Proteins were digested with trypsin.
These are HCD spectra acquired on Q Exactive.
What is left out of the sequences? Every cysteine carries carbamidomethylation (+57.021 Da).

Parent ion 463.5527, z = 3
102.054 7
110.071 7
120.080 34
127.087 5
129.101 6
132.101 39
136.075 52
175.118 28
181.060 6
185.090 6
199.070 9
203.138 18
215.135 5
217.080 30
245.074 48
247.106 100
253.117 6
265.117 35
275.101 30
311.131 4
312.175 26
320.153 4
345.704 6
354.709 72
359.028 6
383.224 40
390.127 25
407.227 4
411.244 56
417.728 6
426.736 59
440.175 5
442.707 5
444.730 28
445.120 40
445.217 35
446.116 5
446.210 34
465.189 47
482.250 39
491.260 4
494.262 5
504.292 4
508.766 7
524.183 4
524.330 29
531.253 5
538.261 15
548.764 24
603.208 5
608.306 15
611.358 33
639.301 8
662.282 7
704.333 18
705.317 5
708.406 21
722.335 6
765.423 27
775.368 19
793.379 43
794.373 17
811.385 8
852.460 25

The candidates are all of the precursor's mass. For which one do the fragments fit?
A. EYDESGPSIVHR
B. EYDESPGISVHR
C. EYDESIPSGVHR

A

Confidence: firm, 99%
Fragment ions: 102.054 is a1; 110.071 is H immonium; 136.075 is Y immonium; 175.118 is y1; 185.090 is int PS; 199.070 is int ES-H2O; 217.080 is int ES; 245.074 is int DE; 265.117 is a2; 275.101 is b2-H2O; 312.175 is y2; 345.704 is y6-H2O++; 354.709 is y6++; 383.224 is y7++; 390.127 is b3-H2O; 411.244 is y3; 417.728 is y8-H2O++; 426.736 is y8++; 482.250 is y9-H2O++; 491.260 is y9++; 524.330 is y4; 548.764 is y10++; 611.358 is y5; 708.406 is y6; 765.423 is y7; 852.460 is y8